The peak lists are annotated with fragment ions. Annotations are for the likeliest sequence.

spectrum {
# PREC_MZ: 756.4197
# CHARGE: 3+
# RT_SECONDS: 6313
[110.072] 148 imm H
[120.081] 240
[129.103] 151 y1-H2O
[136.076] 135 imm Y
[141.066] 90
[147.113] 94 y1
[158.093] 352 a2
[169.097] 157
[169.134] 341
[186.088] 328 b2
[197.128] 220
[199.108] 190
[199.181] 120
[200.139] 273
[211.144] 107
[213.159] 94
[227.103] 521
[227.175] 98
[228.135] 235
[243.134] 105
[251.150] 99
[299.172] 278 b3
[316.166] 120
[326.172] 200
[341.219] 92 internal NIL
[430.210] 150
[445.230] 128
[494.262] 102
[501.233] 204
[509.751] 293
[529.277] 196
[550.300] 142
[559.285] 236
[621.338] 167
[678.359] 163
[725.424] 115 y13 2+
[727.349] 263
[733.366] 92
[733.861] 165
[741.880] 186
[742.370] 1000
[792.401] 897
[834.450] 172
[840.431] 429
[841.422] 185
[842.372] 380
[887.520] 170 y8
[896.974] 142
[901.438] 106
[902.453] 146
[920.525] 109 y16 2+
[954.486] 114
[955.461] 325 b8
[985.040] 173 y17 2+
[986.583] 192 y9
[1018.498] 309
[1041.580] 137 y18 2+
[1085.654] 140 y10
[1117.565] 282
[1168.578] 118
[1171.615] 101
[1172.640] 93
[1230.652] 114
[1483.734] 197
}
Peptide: NALEVYQHQVVVANILESIK
Chance of being right: 90%
Runners-up: none
Mods: none
Molecular formula: C102H167N27O31
Calculated mass: 2266.2321 Da
Intensity explained: 22%
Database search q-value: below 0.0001
Stretches of unproven order: N1-A2, V5-Q7, Q9-V10, A13-I19

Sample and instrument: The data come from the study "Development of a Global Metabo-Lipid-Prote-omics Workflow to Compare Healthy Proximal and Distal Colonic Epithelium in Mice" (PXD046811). Source species: Mus musculus. Conditions of this sample: genotype: wild type; health: healthy. The proteins were cleaved with trypsin. Fragmentation was carried out by HCD, with Q Exactive HF-X as the instrument.